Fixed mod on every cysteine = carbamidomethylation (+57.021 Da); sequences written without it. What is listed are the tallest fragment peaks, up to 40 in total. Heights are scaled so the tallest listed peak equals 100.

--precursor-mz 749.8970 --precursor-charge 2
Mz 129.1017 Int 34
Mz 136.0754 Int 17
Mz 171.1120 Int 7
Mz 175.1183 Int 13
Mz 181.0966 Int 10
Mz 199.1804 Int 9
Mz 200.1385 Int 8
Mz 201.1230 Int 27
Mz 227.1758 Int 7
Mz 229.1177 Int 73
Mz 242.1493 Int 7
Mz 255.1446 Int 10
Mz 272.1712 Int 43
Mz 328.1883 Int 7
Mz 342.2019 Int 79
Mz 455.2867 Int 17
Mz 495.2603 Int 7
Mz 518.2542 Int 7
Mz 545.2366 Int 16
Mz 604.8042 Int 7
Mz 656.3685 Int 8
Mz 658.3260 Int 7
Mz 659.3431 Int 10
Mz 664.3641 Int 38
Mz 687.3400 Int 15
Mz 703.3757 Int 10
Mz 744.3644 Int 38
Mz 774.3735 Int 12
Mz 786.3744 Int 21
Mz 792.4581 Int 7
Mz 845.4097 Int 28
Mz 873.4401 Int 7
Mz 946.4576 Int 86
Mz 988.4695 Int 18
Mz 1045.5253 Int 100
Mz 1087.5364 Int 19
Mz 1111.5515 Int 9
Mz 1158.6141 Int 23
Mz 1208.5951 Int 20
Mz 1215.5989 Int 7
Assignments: 175.1183 y1; 659.3431 y5; 774.3735 y6; 873.4401 y7; 988.4695 y8; 1087.5364 y9; 1215.5989 y10; 171.1120 b2
Best candidate: IGIQVDVDQNEIR
How sure: 0.90
Calculated monoisotopic mass: 1497.7787 Da | Bonds covered: 8 of 12 | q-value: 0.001 | Measured neutral mass: 1497.779 Da | Residues the ladder does not order: I1-G2, Q9-I12
Apparently also in the isolation window: DLLIVTTGSQAEPR [z=2] - 229.1177 b2; 272.1712 y2; 342.2019 b3; 455.2867 b4; 687.3400 y6; 744.3644 y7; 845.4097 y8; 946.4576 y9; 1045.5253 y10; 1158.6141 y11

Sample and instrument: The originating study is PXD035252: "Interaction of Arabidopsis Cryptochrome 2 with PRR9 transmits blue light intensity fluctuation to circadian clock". Species: Arabidopsis thaliana. Sample conditions: genotype: PRR9:PRR9-GFP transgenic; material: seedlings; treatment: blue light 40 µmol m-2 s-1; time: 5 h blue light from ZT0 (ZT5); medium: MS medium with 3% sucrose; extract: GFP-Trap immunoprecipitation of PRR9-GFP, on-bead trypsin digest. Proteins were digested with trypsin. The spectra come from Orbitrap Fusion Lumos, and fragmentation was by HCD.